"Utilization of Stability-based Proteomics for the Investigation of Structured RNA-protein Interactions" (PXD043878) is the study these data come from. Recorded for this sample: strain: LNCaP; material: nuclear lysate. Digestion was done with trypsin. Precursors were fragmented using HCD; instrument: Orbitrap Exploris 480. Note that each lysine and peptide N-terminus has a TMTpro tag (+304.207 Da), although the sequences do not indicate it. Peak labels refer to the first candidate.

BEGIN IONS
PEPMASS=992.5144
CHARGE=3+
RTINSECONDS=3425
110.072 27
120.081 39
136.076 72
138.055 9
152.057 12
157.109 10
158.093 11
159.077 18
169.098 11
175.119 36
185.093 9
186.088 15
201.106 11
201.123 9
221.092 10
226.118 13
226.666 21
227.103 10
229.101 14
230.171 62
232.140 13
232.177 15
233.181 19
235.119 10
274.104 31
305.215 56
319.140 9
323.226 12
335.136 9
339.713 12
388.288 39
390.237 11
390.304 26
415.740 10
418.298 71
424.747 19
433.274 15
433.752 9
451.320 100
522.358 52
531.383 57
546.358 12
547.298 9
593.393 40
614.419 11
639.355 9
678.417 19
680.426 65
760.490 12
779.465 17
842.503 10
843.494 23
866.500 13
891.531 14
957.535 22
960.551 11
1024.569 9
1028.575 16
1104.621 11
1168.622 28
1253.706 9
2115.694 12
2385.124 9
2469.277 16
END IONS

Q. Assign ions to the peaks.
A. 451.320 (y1), 522.358 (y2), 593.393 (y3), 680.426 (y4), 843.494 (y5), 957.535 (y6), 1028.575 (y7), 418.298 (b1), 531.383 (b2), 678.417 (b3), 779.465 (b4), 866.500 (b5), 1024.569 (b7), 1168.622 (b9), 614.419 (b3-CH4SO), 1104.621 (b9-CH4SO), 390.304 (a1), 158.093 (int(GQ-CO)), 159.077 (int(SA)), 186.088 (int(GQ)), 221.092 (int(YG)), 319.140 (int(GNF)), 335.136 (int(YGN)), 120.081 (F immonium), 136.076 (Y immonium), 305.215 (intact tag)

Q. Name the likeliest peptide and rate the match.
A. IIM(+15.99)TSSASGIYGNFGQANYSAAK 99%

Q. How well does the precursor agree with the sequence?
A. The computed m/z is 992.5191; the error is therefore -4.8 ppm.